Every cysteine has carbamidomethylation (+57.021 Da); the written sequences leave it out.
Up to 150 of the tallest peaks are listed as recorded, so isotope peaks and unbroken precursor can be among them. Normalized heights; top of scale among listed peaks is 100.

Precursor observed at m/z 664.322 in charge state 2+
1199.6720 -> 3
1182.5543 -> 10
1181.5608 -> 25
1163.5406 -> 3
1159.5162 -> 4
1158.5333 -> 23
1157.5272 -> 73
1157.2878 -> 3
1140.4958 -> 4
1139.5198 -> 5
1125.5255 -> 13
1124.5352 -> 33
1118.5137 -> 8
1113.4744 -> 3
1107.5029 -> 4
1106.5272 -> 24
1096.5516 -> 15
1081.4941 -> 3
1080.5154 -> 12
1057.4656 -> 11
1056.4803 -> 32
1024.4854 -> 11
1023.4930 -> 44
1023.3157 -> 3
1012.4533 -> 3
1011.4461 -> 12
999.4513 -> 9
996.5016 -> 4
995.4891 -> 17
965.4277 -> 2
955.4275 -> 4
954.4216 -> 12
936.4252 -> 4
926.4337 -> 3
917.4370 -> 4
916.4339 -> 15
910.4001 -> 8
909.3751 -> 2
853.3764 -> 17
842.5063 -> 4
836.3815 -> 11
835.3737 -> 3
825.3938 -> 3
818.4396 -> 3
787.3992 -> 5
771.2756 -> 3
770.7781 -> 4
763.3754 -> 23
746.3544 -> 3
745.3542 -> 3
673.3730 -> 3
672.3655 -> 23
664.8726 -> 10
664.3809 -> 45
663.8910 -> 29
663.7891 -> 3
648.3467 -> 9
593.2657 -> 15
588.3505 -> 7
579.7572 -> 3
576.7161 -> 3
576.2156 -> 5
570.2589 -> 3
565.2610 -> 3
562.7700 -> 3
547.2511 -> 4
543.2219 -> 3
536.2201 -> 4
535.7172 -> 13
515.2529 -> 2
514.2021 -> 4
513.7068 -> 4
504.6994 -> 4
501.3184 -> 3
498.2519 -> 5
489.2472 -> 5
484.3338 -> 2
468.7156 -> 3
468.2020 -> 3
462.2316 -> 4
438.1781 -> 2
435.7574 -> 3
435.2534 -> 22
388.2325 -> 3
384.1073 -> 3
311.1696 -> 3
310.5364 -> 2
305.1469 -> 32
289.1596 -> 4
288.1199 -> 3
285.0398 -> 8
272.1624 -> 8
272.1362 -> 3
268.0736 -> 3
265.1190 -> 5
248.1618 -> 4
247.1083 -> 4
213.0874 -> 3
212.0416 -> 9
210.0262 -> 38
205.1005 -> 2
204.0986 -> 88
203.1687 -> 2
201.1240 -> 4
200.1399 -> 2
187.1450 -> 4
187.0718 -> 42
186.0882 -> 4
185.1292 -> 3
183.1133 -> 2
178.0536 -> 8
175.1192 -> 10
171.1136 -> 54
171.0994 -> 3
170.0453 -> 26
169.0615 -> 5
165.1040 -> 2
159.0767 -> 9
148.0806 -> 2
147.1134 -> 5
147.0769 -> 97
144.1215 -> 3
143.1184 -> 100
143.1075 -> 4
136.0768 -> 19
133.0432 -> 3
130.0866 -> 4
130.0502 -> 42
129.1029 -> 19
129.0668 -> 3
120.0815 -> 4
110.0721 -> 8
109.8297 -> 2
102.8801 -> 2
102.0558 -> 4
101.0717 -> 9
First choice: AVTGYRDPYTGQ
Match confidence: 99%
Modified residues: none | Calculated monoisotopic mass: 1326.6204 Da | Bonds covered: 9 of 11 | Taxon: Homo sapiens | Order taken from the database: A1-V2, P8-Y9
Identified fragments:
101.0717 → immonium Q
129.0668 → y_1-H2O
130.0502 → y_1-NH3
136.0768 → immonium Y
143.1184 → a_2
144.1215 → a_2 M+1
147.0769 → y_1
148.0806 → y_1 M+1
159.0767 → TG internal
171.1136 → b_2
183.1133 → VT-H2O internal
186.0882 → y_2-H2O
187.0718 → y_2-NH3
201.1240 → VT internal
204.0986 → y_2
205.1005 → y_2 M+1
213.0874 → DP internal
247.1083 → YT-H2O internal
265.1190 → YT internal
272.1362 → RD internal
272.1624 → b_3
288.1199 → y_3-NH3
305.1469 → y_3
311.1696 → b_4-H2O
547.2511 → y_5-H2O
562.7700 → b_10²⁺
565.2610 → y_5
570.2589 → y_10-H2O²⁺
648.3467 → b_6
745.3542 → b_7-H2O
746.3544 → b_7-NH3
763.3754 → b_7
836.3815 → y_7
999.4513 → y_8
1023.4930 → b_9
1056.4803 → y_9
1096.5516 → a_10
1106.5272 → b_10-H2O
1107.5029 → b_10-NH3
1124.5352 → b_10
1139.5198 → y_10-H2O
1140.4958 → y_10-NH3
1157.5272 → y_10
1158.5333 → y_10 M+1
1163.5406 → b_11-H2O
1181.5608 → b_11
1182.5543 → b_11 M+1

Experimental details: Sample source (organism): Homo sapiens. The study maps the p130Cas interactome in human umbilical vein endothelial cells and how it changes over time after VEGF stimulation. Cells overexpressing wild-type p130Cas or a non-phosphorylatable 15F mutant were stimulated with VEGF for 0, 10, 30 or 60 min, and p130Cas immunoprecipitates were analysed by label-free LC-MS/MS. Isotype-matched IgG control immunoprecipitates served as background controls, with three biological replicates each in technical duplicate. Fragmentation by HCD.